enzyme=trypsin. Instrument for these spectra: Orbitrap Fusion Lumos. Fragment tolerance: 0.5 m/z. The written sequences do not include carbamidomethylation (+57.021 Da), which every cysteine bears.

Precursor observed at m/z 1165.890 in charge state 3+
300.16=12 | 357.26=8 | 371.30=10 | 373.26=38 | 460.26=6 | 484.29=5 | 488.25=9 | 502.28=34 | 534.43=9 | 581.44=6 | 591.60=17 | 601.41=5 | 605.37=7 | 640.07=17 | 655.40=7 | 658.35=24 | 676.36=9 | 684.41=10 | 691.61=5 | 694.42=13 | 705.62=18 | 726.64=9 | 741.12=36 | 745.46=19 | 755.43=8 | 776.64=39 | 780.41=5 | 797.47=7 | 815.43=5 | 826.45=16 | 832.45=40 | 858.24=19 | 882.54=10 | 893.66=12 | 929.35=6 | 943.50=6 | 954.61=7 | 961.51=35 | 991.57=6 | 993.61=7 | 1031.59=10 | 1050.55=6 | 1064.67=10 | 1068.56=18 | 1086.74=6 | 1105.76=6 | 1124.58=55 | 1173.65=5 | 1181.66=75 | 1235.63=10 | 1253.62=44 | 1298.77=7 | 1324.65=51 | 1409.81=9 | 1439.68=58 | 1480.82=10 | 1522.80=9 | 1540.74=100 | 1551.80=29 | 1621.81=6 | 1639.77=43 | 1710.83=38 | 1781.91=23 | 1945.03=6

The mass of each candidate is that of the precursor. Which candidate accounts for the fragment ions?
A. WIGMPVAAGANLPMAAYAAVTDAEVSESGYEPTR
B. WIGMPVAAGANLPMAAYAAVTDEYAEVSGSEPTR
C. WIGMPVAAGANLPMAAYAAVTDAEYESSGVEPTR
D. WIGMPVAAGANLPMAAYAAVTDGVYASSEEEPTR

Which one? C, WIGMPVAAGANLPMAAYAAVTDAEYESSGVEPTR.

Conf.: almost certain, 99%
Assigned peaks: [(1540.74, "y14"), (1181.66, "b12"), (1439.68, "y13"), (1124.58, "y10"), (1324.65, "y12"), (1253.62, "y11"), (1639.77, "y15"), (832.45, "y8"), (776.64, "b16(2+)"), (373.26, "y3"), (1710.83, "y16"), (741.12, "b15(2+)"), (961.51, "y9"), (502.28, "y4"), (1551.80, "b16"), (658.35, "y6"), (1781.91, "y17"), (858.24, "b17(2+)"), (745.46, "y7"), (1068.56, "b11"), (705.62, "b14(2+)"), (640.07, "b13(2+)"), (591.60, "b12(2+)"), (826.45, "b8"), (893.66, "b18(2+)"), (300.16, "b2"), (1480.82, "b15"), (684.41, "b6"), (1235.63, "y11-18"), (882.54, "y17-18(2+)"), (1409.81, "b14"), (488.25, "b4"), (1522.80, "y14-18"), (755.43, "b7"), (357.26, "b3"), (954.61, "b10"), (1945.03, "y18"), (460.26, "a4"), (929.35, "b19(2+)"), (1050.55, "b11-18"), (943.50, "y9-18"), (1621.81, "y15-18"), (1086.74, "b22(2+)"), (484.29, "y4-18"), (815.43, "y8-17"), (601.41, "y5")]